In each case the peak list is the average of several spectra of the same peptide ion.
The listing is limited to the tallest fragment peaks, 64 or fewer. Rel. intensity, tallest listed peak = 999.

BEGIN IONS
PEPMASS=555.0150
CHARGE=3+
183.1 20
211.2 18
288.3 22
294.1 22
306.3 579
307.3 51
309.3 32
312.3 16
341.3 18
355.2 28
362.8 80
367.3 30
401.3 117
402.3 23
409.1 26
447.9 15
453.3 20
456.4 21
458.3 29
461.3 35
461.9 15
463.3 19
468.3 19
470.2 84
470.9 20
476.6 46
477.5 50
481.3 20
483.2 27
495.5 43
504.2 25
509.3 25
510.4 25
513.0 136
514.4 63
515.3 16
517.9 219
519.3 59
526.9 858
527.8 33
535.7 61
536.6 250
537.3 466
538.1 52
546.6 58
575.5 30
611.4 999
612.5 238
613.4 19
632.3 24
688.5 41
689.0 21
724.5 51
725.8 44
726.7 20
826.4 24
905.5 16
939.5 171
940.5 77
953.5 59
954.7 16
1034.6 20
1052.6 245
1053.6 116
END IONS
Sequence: VLFHLDTLLPLILR - 98%
PTMs: none
Chemical formula: C81H135N19O18
From protein: Uncharacterized protein C1105.01 (SPBC1105.01, Q9Y824)
Taxon: Schizosaccharomyces pombe
Annotated peaks: 288.3 (y2) | 362.8 (y6^2) | 401.3 (y3) | 402.3 (y3 isotope) | 470.2 (b8^2 or y8^2) | 514.4 (y4) | 515.3 (y4 isotope) | 517.9 (b9-18^2) | 526.9 (b9^2) | 611.4 (y5) | 612.5 (y5 isotope) | 688.5 (b12^2) | 724.5 (y6) | 826.4 (b7) | 939.5 (b8) | 940.5 (b8 isotope) | 1052.6 (b9)

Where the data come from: The sample is from Schizosaccharomyces pombe. Fragmentation mode: CID. Fragment m/z values are accurate only to about 0.5.